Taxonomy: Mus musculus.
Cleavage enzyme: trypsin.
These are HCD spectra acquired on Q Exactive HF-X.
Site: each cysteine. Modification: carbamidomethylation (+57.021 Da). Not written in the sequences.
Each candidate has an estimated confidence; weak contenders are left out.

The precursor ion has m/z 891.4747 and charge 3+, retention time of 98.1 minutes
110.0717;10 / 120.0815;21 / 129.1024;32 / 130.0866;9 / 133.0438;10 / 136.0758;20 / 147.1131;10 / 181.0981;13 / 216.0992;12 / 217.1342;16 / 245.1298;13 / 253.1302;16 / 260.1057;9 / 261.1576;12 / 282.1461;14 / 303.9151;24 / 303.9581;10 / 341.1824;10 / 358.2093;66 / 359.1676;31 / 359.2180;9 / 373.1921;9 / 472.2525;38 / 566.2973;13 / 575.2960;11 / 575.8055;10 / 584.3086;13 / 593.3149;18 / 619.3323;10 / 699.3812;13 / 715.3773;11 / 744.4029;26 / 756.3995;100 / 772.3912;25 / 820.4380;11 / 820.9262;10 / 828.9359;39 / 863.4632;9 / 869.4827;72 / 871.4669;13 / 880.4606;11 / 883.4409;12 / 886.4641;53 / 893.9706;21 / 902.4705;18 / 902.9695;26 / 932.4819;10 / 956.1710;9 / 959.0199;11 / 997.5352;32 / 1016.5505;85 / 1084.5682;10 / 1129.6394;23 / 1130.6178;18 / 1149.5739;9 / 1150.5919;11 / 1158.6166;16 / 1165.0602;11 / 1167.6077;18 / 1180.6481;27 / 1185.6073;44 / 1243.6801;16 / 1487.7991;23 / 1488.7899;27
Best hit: KQKVEGSEPTTPFNLFIGNLNPNK
Certainty: near certain, 99%
Other possibilities: -
Calculated monoisotopic mass: 2671.3970 Da
Mass error: +2.0 ppm
Explained intensity: 67%
Bond coverage: 13 of 23
Species: Mus musculus
Neutral mass: 2671.402 Da
Identified fragments:
110.0717;10 (unknown) / 120.0815;21 (imm. F) / 129.1024;32 (y1-H2O) / 130.0866;9 (y1-NH3) / 133.0438;10 (unknown) / 136.0758;20 (unknown) / 147.1131;10 (y1) / 181.0981;13 (unknown) / 216.0992;12 (unknown) / 217.1342;16 (internal PF-CO) / 245.1298;13 (internal PF) / 253.1302;16 (unknown) / 260.1057;9 (unknown) / 261.1576;12 (y2) / 282.1461;14 (unknown) / 303.9151;24 (unknown) / 303.9581;10 (unknown) / 341.1824;10 (y3-NH3) / 358.2093;66 (y3) / 359.1676;31 (unknown) / 359.2180;9 (unknown) / 373.1921;9 (unknown) / 472.2525;38 (y4) / 566.2973;13 (unknown) / 575.2960;11 (unknown) / 575.8055;10 (unknown) / 584.3086;13 (b11-H2O++) / 593.3149;18 (b11++) / 619.3323;10 (unknown) / 699.3812;13 (y6) / 715.3773;11 (b13++) / 744.4029;26 (y13++) / 756.3995;100 (y7) / 772.3912;25 (b14++) / 820.4380;11 (unknown) / 820.9262;10 (unknown) / 828.9359;39 (b15++) / 863.4632;9 (unknown) / 869.4827;72 (y8) / 871.4669;13 (unknown) / 880.4606;11 (unknown) / 883.4409;12 (unknown) / 886.4641;53 (b8) / 893.9706;21 (y16++) / 902.4705;18 (b16++) / 902.9695;26 (b16++ iso1) / 932.4819;10 (unknown) / 956.1710;9 (unknown) / 959.0199;11 (b17++) / 997.5352;32 (unknown) / 1016.5505;85 (y9) / 1084.5682;10 (b10) / 1129.6394;23 (y10) / 1130.6178;18 (unknown) / 1149.5739;9 (unknown) / 1150.5919;11 (unknown) / 1158.6166;16 (unknown) / 1165.0602;11 (unknown) / 1167.6077;18 (b11-H2O) / 1180.6481;27 (unknown) / 1185.6073;44 (b11) / 1243.6801;16 (y11) / 1487.7991;23 (y13) / 1488.7899;27 (y13 iso1)